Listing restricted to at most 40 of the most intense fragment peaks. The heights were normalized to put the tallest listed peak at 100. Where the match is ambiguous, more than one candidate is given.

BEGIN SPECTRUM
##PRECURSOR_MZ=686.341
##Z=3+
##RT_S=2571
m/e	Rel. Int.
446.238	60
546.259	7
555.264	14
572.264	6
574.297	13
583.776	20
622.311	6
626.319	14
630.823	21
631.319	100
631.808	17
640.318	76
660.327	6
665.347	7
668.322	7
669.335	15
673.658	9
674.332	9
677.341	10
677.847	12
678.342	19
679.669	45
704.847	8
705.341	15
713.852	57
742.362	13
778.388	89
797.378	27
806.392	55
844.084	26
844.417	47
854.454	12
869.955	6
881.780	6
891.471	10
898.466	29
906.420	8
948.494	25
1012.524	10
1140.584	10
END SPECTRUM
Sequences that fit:
#1 NM(ox)GPRPGAPSQGLFGQPSSR (secure, 99%)
Modified residues: oxidation on M2 | Molecular formula: C86H137N29O28S | Matched intensity: 71% | Bond coverage: 10 of 19 | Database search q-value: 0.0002 | Taxon: Mus musculus | Neutral mass: 2056.001 Da | Order not fixed by the main ion series: N1-M2, P4-R5, P6-A8, P9-Q11, P17-R20
Annotation:
m/z 446.238: y4
m/z 546.259: b11-H2O 2+
m/z 555.264: b11 2+
m/z 572.264: b5
m/z 574.297: y5
m/z 583.776: b12 2+
m/z 622.311: y12-NH3 2+
m/z 630.823: y12 2+
m/z 631.319: y6
m/z 631.808: b13-NH3 2+
m/z 640.318: b13 2+
m/z 704.847: b14-H2O 2+
m/z 705.341: b14-NH3 2+
m/z 713.852: b14 2+
m/z 742.362: b15 2+
m/z 778.388: y7
m/z 797.378: b8
m/z 806.392: b16 2+
m/z 869.955: y17 2+
m/z 891.471: y8
m/z 898.466: y18 2+
m/z 948.494: y9

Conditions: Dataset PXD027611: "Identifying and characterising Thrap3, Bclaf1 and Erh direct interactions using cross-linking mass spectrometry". The sample is from Mus musculus. Experimental condition: strain: mouse embryonic stem cells; material: nuclear extract; treatment: DSSO cross-linking; extract: anti-ARID1A immunoprecipitation, high-pH reversed-phase fractionated. Peptides were generated by digestion with trypsin. Which instrument and fragmentation? Orbitrap Fusion Lumos and CID.